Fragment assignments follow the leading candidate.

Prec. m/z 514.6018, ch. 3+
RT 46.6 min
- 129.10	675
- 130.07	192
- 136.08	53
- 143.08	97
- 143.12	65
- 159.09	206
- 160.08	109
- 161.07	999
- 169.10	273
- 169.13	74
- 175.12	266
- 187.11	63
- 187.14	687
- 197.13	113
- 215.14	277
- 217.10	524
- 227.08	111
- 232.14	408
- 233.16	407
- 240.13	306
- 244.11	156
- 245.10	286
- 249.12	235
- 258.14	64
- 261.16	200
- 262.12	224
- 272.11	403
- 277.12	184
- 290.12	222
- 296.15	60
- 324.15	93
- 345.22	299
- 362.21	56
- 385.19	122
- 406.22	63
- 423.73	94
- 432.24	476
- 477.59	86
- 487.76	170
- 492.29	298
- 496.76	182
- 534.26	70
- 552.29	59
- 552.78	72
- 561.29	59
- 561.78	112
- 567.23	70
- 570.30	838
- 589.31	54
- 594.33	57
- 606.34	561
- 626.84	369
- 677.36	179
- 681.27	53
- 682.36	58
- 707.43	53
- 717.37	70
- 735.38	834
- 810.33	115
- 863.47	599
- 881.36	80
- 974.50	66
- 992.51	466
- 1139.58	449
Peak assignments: y1 +R at 175.12 | y2 +G at 232.14 | y3 +I at 345.22 | y4 +F at 492.29 | y5 +N at 606.34 | y6 +E at 735.38 | y7 +K at 863.47 | y7²⁺ at 432.24 | y8 +E at 992.51 | y8²⁺ at 496.76 | y9 +F at 1139.58 | y9²⁺ at 570.30 | y10²⁺ +I at 626.84 | y11²⁺ +T at 677.36 | b2 +(cam)-MT at 290.12 | y5-NH3 at 589.31 | y6-H2O at 717.37 | y7-NH3²⁺ at 423.73 | y8-H2O at 974.50 | y8-H2O²⁺ at 487.76 | y9-H2O²⁺ at 561.29 | y9-NH3²⁺ at 561.78 | b2-H2O at 272.11 | b3-H2O at 385.19 | a1 at 161.07 | a2 at 262.12 | int TI-CO at 187.14 | int TI-H2O at 197.13 | int TI at 215.14 | int IF-CO at 233.16 | int EK-H2O at 240.13 | int FE-CO at 249.12 | int EK at 258.14 | int IF at 261.16 | int FE at 277.12 | int TIF at 362.21 | int FEKE at 534.26
Peptide matches:
1) (cam)-MTIFEKENFIGR | more likely than not, 80%
2) M(cam)TIFEKENFIGR | less likely, 10%
Positional isomers that this scan does not fully resolve.
Organism: Homo sapiens

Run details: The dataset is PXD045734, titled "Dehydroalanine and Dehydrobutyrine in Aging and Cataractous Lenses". Source organism: Homo sapiens. The sample: material: lens fiber cells; extract: urea-insoluble fraction; lens region: cortex. Digestion protease: trypsin. Peptides were fragmented with HCD and the spectra were recorded on Q Exactive.